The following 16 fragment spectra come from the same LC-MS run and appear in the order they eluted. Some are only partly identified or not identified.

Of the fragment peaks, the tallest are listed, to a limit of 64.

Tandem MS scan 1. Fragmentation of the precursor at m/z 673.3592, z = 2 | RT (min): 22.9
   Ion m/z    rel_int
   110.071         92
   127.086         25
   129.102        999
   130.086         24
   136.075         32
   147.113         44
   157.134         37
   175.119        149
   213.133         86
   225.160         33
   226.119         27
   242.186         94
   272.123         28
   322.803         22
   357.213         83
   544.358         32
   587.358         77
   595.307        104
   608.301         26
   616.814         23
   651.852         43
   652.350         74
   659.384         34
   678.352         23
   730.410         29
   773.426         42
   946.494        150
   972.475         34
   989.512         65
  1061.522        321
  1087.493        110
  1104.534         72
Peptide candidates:
1) LKDSEADLQK[Carbamyl]R - 0.55
2) something else - 0.45
Ion assignments: 175.119 = y1, 225.160 = b2-NH3, 242.186 = b2, 357.213 = b3, 587.358 = y4, 608.301 = y10-NH3^2, 616.814 = y10^2, 773.426 = y6, 972.475 = y8-NH3, 1087.493 = y9-NH3, 1104.534 = y9

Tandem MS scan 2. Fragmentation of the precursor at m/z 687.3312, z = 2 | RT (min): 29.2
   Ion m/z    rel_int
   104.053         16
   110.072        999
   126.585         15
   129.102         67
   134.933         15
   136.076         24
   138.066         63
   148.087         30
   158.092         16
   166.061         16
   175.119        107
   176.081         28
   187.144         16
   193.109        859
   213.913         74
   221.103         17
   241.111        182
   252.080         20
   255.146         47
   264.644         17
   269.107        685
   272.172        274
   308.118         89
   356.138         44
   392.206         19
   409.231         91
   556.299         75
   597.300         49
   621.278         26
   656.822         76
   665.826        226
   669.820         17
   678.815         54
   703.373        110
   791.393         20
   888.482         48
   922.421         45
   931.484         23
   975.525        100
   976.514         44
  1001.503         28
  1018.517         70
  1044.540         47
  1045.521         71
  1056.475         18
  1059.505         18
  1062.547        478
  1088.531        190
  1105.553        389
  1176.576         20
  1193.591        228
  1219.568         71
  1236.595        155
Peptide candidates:
1) HMSSGK[Carbamyl]FFHPR - 0.85
2) something else - 0.15
Formula: C61H88N20O15S
Matched intensity: 56%
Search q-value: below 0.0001
Ion assignments: 104.053 = imm(M), 110.072 = imm(H), 158.092 = y1-NH3, 175.119 = y1, 241.111 = a2, 255.146 = y2-NH3, 269.107 = b2, 272.172 = y2, 356.138 = b3, 392.206 = y3-NH3, 409.231 = y3, 556.299 = y4, 678.815 = parent-NH3^2, 703.373 = y5, 931.484 = y7, 1001.503 = y8-NH3, 1018.517 = y8, 1088.531 = y9-NH3, 1105.553 = y9, 1219.568 = y10-NH3, 1236.595 = y10

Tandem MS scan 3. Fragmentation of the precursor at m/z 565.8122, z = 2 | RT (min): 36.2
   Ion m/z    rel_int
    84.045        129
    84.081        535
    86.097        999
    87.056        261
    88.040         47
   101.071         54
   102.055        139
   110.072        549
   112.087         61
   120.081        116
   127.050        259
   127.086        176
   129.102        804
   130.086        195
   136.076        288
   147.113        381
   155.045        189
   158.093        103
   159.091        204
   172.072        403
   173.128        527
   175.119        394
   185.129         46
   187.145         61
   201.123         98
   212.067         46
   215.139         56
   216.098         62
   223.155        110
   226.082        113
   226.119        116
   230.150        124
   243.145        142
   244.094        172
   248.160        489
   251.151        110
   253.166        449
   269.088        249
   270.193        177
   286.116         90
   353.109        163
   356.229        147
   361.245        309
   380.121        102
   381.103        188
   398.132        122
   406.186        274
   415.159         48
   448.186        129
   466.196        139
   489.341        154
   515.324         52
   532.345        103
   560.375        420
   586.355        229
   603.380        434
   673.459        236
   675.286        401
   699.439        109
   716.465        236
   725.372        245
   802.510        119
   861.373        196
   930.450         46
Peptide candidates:
1) GNNEIAK[Carbamyl]ITK - 0.90
Formula: C47H83N15O17
Matched intensity: 48%
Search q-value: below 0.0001
Ion assignments: 84.045 = imm(E-H2O), 84.081 = imm(K-NH3), 86.097 = imm(L/I), 87.056 = imm(N), 102.055 = imm(E), 129.102 = y1-H2O, 130.086 = y1-NH3, 147.113 = y1, 155.045 = b2-NH3, 172.072 = b2, 230.150 = y2-H2O, 248.160 = y2, 269.088 = b3-NH3, 286.116 = b3, 356.229 = internal IAK[Carbamyl], 361.245 = y3, 398.132 = b4-NH3, 415.159 = b4, 515.324 = y4-NH3, 532.345 = y4, 586.355 = y5-NH3, 603.380 = y5, 699.439 = y6-NH3, 716.465 = y6

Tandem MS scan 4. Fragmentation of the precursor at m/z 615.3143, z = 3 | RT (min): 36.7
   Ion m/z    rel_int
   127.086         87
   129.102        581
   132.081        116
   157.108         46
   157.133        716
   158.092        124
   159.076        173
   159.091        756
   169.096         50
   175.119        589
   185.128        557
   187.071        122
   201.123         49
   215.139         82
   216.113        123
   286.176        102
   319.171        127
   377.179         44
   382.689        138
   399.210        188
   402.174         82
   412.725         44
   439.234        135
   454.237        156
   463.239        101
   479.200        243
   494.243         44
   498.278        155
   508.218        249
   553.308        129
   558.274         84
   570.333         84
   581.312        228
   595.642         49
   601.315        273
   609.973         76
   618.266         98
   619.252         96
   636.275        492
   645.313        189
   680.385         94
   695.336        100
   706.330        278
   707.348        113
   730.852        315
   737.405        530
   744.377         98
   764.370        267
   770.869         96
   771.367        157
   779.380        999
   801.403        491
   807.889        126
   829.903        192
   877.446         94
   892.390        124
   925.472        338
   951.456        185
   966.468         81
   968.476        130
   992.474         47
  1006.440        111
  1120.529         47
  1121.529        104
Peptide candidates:
1) ALTPANRLNGEGGLC[Carbamidomethyl]GSR at M+1 - 0.99
Formula: C74H127N27O26S
Matched intensity: 40%
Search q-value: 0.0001
Ion assignments: 157.108 = y1-H2O, 157.133 = a2, 158.092 = y1-NH3, 175.119 = y1, 185.128 = b2, 286.176 = b3, 319.171 = y3, 479.200 = y4, 498.278 = internal NRLN, 695.336 = y13^2, 706.330 = y7, 730.852 = y14^2, 770.869 = y15-NH3^2, 771.367 = y15-NH3^2 13C, 779.380 = y15^2, 829.903 = y16^2, 877.446 = y17-H2O^2, 892.390 = y9, 1006.440 = y10

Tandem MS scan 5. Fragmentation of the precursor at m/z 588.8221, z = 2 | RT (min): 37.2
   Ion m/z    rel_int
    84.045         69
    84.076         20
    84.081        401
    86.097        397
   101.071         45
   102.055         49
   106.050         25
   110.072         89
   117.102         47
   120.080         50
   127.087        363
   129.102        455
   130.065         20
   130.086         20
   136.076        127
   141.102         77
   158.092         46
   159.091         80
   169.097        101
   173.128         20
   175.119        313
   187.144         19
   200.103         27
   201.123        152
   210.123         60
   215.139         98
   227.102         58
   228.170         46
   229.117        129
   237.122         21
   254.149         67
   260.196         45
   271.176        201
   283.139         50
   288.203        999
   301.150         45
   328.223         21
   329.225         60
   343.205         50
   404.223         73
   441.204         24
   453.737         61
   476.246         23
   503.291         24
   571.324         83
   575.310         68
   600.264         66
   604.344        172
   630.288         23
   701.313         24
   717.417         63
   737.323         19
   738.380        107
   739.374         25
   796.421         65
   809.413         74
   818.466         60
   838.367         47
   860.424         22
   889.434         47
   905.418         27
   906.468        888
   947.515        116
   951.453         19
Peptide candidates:
1) VEETITVTAGR at M+1 - 0.99
Formula: C49H86N14O19
Matched intensity: 23%
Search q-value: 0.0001
Ion assignments: 84.045 = imm(E-H2O), 86.097 = imm(L/I), 102.055 = imm(E), 158.092 = y1-NH3, 175.119 = y1, 201.123 = a2, 229.117 = b2, 404.223 = y4, 441.204 = b4-H2O, 503.291 = y5, 604.344 = y6, 717.417 = y7, 818.466 = y8, 947.515 = y9

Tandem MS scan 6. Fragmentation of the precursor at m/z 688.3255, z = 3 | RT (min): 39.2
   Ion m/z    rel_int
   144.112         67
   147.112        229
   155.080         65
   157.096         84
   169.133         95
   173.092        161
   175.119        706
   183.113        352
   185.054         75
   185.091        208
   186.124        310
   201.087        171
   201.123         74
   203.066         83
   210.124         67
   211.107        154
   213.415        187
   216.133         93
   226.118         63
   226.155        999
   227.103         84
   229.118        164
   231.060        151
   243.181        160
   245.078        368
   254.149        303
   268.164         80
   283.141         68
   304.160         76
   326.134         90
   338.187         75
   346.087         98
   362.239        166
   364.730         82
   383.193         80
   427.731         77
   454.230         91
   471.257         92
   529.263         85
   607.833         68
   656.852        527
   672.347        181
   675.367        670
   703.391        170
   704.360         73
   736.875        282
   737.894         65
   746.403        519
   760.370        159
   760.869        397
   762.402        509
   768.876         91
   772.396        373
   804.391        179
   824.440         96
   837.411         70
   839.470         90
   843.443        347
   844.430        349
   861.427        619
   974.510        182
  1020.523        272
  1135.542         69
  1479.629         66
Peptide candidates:
1) [Carbamyl]-KVEAIDDDC[Carbamidomethyl]LDAPSESKK - 0.30
2) K[Carbamyl]VEAIDDDC[Carbamidomethyl]LDAPSESKK - 0.10
3) something else - 0.60
Ion assignments for the first candidate: 144.112 = a1, 147.112 = y1, 243.181 = a2, 254.149 = b2-NH3, 338.187 = y6^2, 346.087 = internal DDD, 362.239 = y3, 383.193 = b3-NH3, 454.230 = b4-NH3, 471.257 = b4, 529.263 = internal PSESK, 675.367 = y6, 746.403 = y7, 861.427 = y8, 974.510 = y9, 1479.629 = y13

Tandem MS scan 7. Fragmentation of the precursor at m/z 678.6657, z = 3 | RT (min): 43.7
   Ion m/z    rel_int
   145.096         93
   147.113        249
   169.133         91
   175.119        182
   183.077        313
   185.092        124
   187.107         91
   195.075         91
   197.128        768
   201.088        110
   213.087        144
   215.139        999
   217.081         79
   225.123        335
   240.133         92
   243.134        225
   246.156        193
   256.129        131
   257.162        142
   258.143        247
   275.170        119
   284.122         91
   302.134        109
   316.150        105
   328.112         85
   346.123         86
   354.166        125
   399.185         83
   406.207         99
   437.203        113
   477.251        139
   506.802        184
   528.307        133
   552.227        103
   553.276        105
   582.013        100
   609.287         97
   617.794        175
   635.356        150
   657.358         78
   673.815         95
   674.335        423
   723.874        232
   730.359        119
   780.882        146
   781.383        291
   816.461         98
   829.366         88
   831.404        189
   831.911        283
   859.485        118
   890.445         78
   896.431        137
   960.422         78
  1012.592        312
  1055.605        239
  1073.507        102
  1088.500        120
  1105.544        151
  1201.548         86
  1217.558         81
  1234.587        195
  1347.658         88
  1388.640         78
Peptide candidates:
1) ELQ[Deamidated]TTIEEEQRNVSEAR at M+1 - 0.85
2) something else - 0.15
Formula: C82H137N25O35
Matched intensity: 31%
Ion assignments: 175.119 = y1, 215.139 = a2, 225.123 = b2-H2O, 243.134 = b2, 246.156 = y2, 316.150 = internal VSE, 354.166 = b3-H2O, 609.287 = y10^2, 673.815 = y11^2, 730.359 = y12^2, 780.882 = y13^2, 781.383 = y13^2 13C, 831.404 = y14^2, 831.911 = y14^2 13C

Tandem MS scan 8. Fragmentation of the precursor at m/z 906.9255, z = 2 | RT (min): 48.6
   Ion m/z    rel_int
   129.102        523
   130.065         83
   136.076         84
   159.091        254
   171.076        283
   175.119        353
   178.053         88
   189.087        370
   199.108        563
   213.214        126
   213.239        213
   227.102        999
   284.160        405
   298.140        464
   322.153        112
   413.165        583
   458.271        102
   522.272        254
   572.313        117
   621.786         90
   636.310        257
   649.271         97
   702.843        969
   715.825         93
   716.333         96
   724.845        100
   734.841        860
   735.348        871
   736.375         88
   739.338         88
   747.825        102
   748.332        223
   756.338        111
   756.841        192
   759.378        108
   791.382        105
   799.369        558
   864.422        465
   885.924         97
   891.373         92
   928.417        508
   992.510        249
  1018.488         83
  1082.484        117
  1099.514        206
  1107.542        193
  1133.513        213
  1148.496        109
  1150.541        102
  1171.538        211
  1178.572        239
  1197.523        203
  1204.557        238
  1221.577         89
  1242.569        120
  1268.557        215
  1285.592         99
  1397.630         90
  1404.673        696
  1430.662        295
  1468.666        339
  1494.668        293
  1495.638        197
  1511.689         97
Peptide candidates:
1) STLPEADK[Carbamyl]EYNSIM[Oxidation]R - 0.90
Formula: C75H121N21O29S
Matched intensity: 40%
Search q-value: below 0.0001
Ion assignments: 136.076 = imm(Y), 171.076 = b2-H2O, 175.119 = y1, 189.087 = b2, 284.160 = b3-H2O, 298.140 = internal PEA, 322.153 = y2, 413.165 = internal PEAD, 458.271 = y4-CH4SO, 522.272 = y4, 572.313 = y5-CH4SO, 636.310 = y5, 747.825 = y12-NH3^2, 756.338 = y12^2, 756.841 = y12^2 13C, 799.369 = y6, 864.422 = y7-CH4SO, 928.417 = y7, 1082.484 = y8-NH3, 1099.514 = y8, 1150.541 = y9-CH4SO, 1197.523 = y9-NH3, 1221.577 = y10-CH4SO, 1268.557 = y10-NH3, 1285.592 = y10, 1494.668 = y12-NH3, 1511.689 = y12

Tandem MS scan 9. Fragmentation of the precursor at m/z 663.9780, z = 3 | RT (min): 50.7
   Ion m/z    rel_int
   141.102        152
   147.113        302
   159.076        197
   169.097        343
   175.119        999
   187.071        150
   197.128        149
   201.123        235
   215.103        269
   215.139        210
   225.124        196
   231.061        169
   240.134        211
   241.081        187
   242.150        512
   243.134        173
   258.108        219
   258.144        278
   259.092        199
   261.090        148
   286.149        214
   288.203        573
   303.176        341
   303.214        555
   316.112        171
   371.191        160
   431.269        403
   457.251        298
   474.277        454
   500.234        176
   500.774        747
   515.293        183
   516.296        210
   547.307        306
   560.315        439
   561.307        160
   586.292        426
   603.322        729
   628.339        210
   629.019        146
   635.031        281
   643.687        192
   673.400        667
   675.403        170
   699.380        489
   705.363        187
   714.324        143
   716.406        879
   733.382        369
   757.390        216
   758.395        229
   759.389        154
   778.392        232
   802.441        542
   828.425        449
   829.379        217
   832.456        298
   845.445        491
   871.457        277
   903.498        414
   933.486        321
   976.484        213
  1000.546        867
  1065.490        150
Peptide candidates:
1) LQEEVDDANMELEK[Carbamyl]QR - 0.90
Formula: C80H132N24O33S
Matched intensity: 35%
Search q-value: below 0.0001
Ion assignments: 175.119 = y1, 225.124 = b2-NH3, 242.150 = b2, 286.149 = y2-NH3, 303.176 = y2, 371.191 = b3, 457.251 = y3-NH3, 474.277 = y3, 500.234 = b4, 586.292 = y4-NH3, 603.322 = y4, 699.380 = y5-NH3, 714.324 = b6, 716.406 = y5, 828.425 = y6-NH3, 845.445 = y6, 976.484 = y7

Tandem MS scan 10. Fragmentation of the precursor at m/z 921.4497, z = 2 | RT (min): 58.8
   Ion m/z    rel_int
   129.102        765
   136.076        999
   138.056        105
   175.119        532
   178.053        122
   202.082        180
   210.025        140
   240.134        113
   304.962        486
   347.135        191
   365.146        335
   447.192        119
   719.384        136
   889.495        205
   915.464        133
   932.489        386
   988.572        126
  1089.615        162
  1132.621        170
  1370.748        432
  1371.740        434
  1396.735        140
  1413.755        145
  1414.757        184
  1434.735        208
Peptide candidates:
1) NSYPTM[Oxidation]TVNVELMK[Carbamyl]R - 0.30
2) something else - 0.70
Ion assignments: 136.076 = imm(Y), 175.119 = y1, 202.082 = b2, 347.135 = b3-H2O, 365.146 = b3, 447.192 = internal PTM[Oxidation]T, 719.384 = y5, 915.464 = y7-NH3, 932.489 = y7, 1132.621 = y9, 1413.755 = y12-CH4SO, 1414.757 = y12-CH4SO 13C

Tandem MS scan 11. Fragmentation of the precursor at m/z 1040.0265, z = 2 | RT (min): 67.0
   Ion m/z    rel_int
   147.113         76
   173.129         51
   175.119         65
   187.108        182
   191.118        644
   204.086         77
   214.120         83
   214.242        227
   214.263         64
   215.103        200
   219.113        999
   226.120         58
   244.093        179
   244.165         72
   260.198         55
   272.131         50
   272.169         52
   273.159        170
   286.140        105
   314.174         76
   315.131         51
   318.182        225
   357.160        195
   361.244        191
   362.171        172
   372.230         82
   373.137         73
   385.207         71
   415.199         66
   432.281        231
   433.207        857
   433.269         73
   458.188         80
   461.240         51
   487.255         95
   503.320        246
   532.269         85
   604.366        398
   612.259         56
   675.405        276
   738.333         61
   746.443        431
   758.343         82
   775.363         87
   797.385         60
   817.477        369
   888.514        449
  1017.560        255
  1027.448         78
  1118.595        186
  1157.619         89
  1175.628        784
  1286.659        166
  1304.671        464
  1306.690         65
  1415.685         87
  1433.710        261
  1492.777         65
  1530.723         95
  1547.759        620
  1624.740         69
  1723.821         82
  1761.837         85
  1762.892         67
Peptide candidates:
1) AFVDVNEEGTEAAAATAATIK - 0.90
Formula: C89H143N23O34
Matched intensity: 81%
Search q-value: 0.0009
Ion assignments: 147.113 = y1, 187.108 = internal VD-CO, 191.118 = a2, 214.120 = internal VN, 215.103 = internal VD, 219.113 = b2, 244.093 = internal NE, 260.198 = y2, 314.174 = internal VDV, 318.182 = b3, 361.244 = y3, 362.171 = internal FVD, 373.137 = internal NEE, 415.199 = b4-H2O, 432.281 = y4, 433.207 = b4, 458.188 = internal DVNE, 461.240 = internal FVDV, 503.320 = y5, 604.366 = y6, 675.405 = y7, 746.443 = y8, 758.343 = b7-NH3, 775.363 = b7, 817.477 = y9, 888.514 = y10, 1017.560 = y11, 1118.595 = y12, 1157.619 = y13-H2O, 1175.628 = y13, 1286.659 = y14-H2O, 1304.671 = y14, 1433.710 = y15, 1530.723 = y16-NH3, 1547.759 = y16, 1761.837 = y18

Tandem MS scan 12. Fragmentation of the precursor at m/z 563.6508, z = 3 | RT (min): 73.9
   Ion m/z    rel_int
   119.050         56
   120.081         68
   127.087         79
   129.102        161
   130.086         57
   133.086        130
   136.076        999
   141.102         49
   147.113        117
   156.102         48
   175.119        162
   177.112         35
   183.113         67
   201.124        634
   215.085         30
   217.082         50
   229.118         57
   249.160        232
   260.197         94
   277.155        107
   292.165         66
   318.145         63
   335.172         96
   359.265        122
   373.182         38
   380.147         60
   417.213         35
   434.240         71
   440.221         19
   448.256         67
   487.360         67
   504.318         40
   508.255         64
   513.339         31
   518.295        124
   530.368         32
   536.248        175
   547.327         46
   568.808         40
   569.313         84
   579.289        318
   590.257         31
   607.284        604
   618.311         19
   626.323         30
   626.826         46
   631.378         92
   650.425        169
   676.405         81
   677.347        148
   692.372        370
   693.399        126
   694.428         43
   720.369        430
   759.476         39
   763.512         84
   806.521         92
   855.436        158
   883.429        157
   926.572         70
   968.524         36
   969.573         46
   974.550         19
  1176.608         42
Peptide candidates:
1) RESYAIYIYK[Carbamyl]VLK - 0.80
2) something else - 0.20
Ion assignments: 129.102 = y1-H2O, 130.086 = y1-NH3, 136.076 = imm(Y), 147.113 = y1, 217.082 = internal ES, 249.160 = internal IY-CO, 260.197 = y2, 277.155 = internal IY, 335.172 = internal YK[Carbamyl], 359.265 = y3, 373.182 = b3, 380.147 = internal ESY, 434.240 = internal YK[Carbamyl]V, 440.221 = internal YIY, 448.256 = internal IYK[Carbamyl], 508.255 = a4, 513.339 = y4-NH3, 530.368 = y4, 536.248 = b4, 547.327 = internal IYK[Carbamyl]V, 579.289 = a5, 590.257 = b5-NH3, 607.284 = b5, 676.405 = y5-NH3, 692.372 = a6, 693.399 = y11-H2O^2, 720.369 = b6, 806.521 = y6, 855.436 = a7, 883.429 = b7, 969.573 = y7

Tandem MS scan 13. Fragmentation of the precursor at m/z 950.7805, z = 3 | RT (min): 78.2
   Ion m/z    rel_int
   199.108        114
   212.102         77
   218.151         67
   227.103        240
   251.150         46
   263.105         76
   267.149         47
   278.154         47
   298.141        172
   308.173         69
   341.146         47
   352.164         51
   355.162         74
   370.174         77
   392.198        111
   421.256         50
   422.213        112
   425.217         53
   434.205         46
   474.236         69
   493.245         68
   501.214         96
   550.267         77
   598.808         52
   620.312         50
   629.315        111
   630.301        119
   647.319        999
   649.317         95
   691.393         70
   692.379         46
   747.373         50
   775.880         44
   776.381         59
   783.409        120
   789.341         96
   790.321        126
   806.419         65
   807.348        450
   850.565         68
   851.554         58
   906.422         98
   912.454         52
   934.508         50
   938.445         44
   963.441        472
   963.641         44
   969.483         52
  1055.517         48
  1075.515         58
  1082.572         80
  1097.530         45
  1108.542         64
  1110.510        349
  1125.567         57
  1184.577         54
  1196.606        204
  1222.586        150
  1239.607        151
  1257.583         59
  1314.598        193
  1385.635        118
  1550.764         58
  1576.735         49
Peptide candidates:
1) FDK[Carbamyl]DGVLHGINPEAGFFGVC[Carbamidomethyl]PGTNMK - 0.90
Formula: C126H188N34O38S2
Matched intensity: 74%
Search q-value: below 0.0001
Ion assignments: 199.108 = internal PE-CO, 212.102 = internal NP, 227.103 = internal PE, 251.150 = internal LH, 263.105 = b2, 278.154 = y2, 298.141 = internal PEA, 308.173 = internal LHG, 341.146 = internal NPE, 352.164 = internal GFF, 355.162 = internal PEAG, 370.174 = internal PGTN, 392.198 = y3, 421.256 = internal LHGI, 422.213 = internal HGIN, 434.205 = b3, 493.245 = y4, 501.214 = internal PGTNM, 550.267 = y5, 620.312 = b11^2, 629.315 = y6-H2O, 647.319 = y6, 789.341 = y7-H2O, 790.321 = y7-NH3, 807.348 = y7, 906.422 = y8, 938.445 = b8-NH3, 963.441 = y9, 1108.542 = b10-NH3, 1110.510 = y10, 1125.567 = b10, 1222.586 = b11-NH3, 1239.607 = b11, 1257.583 = y11, 1314.598 = y12, 1385.635 = y13, 1576.735 = b15-NH3

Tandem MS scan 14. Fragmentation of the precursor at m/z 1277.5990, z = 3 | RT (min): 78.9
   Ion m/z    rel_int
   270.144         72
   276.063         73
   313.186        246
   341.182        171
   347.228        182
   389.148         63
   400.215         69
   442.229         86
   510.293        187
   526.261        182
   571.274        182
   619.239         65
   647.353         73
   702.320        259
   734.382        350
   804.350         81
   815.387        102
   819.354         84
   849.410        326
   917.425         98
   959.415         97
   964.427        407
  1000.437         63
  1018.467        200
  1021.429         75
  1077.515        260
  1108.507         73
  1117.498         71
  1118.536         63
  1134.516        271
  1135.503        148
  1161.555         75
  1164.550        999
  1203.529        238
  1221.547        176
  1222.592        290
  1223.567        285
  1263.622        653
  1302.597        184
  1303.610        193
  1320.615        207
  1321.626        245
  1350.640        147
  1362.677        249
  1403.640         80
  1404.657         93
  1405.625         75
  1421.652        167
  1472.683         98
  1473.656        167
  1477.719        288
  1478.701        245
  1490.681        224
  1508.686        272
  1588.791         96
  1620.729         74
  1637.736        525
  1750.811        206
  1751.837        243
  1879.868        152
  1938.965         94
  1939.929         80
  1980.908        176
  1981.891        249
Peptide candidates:
1) IPGTSPFDM[Oxidation]TASVTSPSGVTELC[Carbamidomethyl]DVVSLDDSHYSIK at M+2 - 0.95
Formula: C164H258N40O61S2
Matched intensity: 66%
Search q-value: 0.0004
Ion assignments: 276.063 = internal C[Carbamidomethyl]D, 341.182 = internal PSGV, 347.228 = y3, 389.148 = internal LC[Carbamidomethyl]D, 442.229 = internal PSGVT, 510.293 = y4, 571.274 = internal PSGVTE, 647.353 = y5, 734.382 = y6, 815.387 = b8, 849.410 = y7, 964.427 = y8, 1077.515 = y9, 1134.516 = b11, 1164.550 = y10, 1203.529 = b12-H2O, 1221.547 = b12, 1263.622 = y11, 1302.597 = b13-H2O, 1303.610 = b13-H2O 13C, 1320.615 = b13, 1321.626 = b13 13C, 1362.677 = y12, 1403.640 = b14-H2O, 1421.652 = b14, 1477.719 = y13, 1490.681 = b15-H2O, 1508.686 = b15, 1620.729 = y14-NH3, 1637.736 = y14, 1750.811 = y15, 1879.868 = y16, 1980.908 = y17

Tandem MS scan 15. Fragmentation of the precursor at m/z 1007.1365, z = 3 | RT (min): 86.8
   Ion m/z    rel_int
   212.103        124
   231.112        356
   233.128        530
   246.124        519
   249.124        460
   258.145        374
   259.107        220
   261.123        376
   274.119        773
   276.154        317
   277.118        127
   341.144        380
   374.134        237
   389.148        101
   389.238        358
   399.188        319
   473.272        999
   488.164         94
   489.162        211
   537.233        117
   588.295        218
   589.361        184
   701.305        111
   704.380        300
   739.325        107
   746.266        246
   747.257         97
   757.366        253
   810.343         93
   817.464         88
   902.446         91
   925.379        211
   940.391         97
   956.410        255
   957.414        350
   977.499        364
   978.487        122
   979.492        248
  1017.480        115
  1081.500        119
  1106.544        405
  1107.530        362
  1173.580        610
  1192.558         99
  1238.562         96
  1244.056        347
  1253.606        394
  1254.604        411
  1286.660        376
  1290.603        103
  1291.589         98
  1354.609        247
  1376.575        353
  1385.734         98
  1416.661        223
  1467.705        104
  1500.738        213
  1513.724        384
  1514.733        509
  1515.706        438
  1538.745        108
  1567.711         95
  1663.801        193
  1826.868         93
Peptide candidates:
1) EFDDQEMLALYYDVIGVDKADDPTQK at M+1 - 0.90
Formula: C133H200N30O48S
Matched intensity: 30%
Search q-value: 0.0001
Ion assignments: 249.124 = a2, 258.145 = y2-NH3, 259.107 = b2-H2O, 277.118 = b2, 374.134 = b3-H2O, 389.148 = internal QEM, 473.272 = y4, 488.164 = internal DDQE, 489.162 = b4-H2O, 588.295 = y5, 746.266 = b6-H2O, 747.257 = b6-NH3, 902.446 = y8, 1017.480 = y9, 1173.580 = y11, 1286.660 = y12, 1385.734 = y13, 1500.738 = y14, 1663.801 = y15, 1826.868 = y16

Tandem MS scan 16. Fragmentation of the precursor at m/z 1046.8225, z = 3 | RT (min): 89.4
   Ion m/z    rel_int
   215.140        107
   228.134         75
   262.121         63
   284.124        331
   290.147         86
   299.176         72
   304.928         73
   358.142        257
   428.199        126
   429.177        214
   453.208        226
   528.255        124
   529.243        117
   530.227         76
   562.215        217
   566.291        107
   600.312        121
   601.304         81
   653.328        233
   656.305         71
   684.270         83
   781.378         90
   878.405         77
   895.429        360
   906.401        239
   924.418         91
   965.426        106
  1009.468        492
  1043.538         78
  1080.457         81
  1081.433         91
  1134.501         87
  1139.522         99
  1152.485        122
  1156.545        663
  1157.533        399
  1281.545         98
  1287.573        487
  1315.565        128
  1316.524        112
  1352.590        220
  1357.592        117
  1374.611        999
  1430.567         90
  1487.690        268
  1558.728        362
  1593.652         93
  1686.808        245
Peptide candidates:
1) GMGTVTFETPMEAVQAISMFNNQSLYDR at M+1 - 0.99
Formula: C135H209N35O45S3
Matched intensity: 72%
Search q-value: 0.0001
Ion assignments: 228.134 = internal VQ, 290.147 = y2, 358.142 = internal PME, 428.199 = b5-H2O, 429.177 = internal PMEA, 453.208 = y3, 529.243 = b6-H2O, 566.291 = y4, 653.328 = y5, 656.305 = internal PMEAVQ, 781.378 = y6, 878.405 = y7-NH3, 895.429 = y7, 906.401 = b9-H2O, 924.418 = b9, 1009.468 = y8, 1134.501 = b11-H2O, 1139.522 = y9-NH3, 1152.485 = b11, 1156.545 = y9, 1281.545 = b12, 1287.573 = y10, 1352.590 = b13, 1357.592 = y11-NH3, 1374.611 = y11, 1487.690 = y12, 1558.728 = y13, 1686.808 = y14

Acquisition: Material from Dreissena polymorpha was analysed. The study looks for immune proteins of the zebra mussel Dreissena polymorpha by exposing pooled hemolymph ex vivo for 4 h to the protozoan Cryptosporidium parvum or to RNA poly I:C (a virus mimic), against unexposed controls. Hemocytes and plasma were analysed separately by label-free shotgun proteomics, with five replicates per condition and compartment. Protein cleavage by trypsin. Instrument for these spectra: Q Exactive HF.